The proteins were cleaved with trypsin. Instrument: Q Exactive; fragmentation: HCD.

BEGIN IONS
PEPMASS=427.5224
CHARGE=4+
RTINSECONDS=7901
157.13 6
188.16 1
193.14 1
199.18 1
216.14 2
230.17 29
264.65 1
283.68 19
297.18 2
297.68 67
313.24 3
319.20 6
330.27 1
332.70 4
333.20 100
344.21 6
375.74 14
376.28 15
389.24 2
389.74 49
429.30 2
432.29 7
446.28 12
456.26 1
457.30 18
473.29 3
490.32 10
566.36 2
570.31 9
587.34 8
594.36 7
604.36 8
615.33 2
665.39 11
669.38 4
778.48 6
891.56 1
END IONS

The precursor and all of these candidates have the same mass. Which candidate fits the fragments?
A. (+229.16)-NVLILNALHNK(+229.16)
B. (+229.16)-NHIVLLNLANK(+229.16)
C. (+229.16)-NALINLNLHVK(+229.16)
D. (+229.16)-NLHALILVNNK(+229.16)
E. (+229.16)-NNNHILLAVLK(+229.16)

Option D.

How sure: firm, 99%
Peaks accounted for: 230.17 is whole tag, 297.68 is b3++, 333.20 is b4++, 344.21 is b1+, 376.28 is y1+, 389.74 is b5++, 429.30 is a2+, 446.28 is b6++, 457.30 is b2+, 473.29 is y2-NH3+, 490.32 is y2+, 566.36 is a3+, 587.34 is y3-NH3+, 594.36 is b3+, 604.36 is y3+, 665.39 is b4+, 778.48 is b5+, 891.56 is b6+